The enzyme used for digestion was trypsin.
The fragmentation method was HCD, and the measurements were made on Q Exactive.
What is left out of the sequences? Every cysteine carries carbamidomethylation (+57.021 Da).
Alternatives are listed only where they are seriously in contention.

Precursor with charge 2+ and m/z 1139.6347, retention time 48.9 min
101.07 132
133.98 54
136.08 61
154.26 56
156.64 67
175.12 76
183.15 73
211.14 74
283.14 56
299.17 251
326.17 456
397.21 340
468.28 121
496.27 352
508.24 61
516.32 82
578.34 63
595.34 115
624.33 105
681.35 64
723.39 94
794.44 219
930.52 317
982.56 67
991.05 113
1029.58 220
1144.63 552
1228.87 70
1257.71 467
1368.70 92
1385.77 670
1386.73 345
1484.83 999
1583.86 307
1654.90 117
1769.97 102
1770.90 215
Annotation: y13+ (1484.83) | y12+ (1385.77) | y10+ (1144.63) | y11+ (1257.71) | internal PLD (326.17) | internal PLDAV (496.27) | internal PLDA (397.21) | y8+ (930.52) | b3+ (299.17) | y9+ (1029.58) | b8+ (794.44) | immonium Q (101.07) | internal PLDAVV (595.34) | b6+ (624.33) | y16+ (1769.97) | y4+ (516.32) | y1+ (175.12) | internal PL (211.14) | internal PL-CO (183.15) | internal GQP (283.14)
Top candidate: IGQPLDAVVQLDVATELLVER (99%)
PTMs: none; Matched intensity: 74%; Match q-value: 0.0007